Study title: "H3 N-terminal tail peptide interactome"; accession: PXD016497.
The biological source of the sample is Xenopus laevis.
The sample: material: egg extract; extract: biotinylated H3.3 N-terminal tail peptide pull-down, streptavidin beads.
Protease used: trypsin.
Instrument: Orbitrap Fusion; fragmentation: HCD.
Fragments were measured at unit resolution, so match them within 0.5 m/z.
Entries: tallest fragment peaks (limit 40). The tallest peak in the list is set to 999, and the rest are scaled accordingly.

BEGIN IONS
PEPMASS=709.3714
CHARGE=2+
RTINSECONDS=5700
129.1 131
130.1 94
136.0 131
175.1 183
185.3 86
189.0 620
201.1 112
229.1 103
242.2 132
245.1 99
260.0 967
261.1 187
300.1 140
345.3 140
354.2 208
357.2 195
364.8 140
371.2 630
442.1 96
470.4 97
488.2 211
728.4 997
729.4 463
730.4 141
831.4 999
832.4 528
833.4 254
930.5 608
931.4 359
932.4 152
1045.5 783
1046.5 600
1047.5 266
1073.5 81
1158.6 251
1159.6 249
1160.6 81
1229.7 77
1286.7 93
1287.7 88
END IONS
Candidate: MGALDVCPFIPVR, confident, 99%
Precursor mass error: +1.8 ppm
Bonds covered: 9 of 12
Neutral mass: 1416.728 Da
Stretches of unproven order: P8-I10, P11-V12
Identified fragments: 175.1 y1; 189.0 b2; 242.2 b3-H2O; 260.0 b3; 354.2 y3-NH3; 364.8 y6++; 371.2 y3; 488.2 b5; 728.4 y6; 729.4 y6 iso1; 831.4 y7; 832.4 y7 iso1; 930.5 y8; 931.4 y8 iso1; 1045.5 y9; 1046.5 y9 iso1; 1158.6 y10; 1229.7 y11; 1286.7 y12; 1287.7 y12 iso1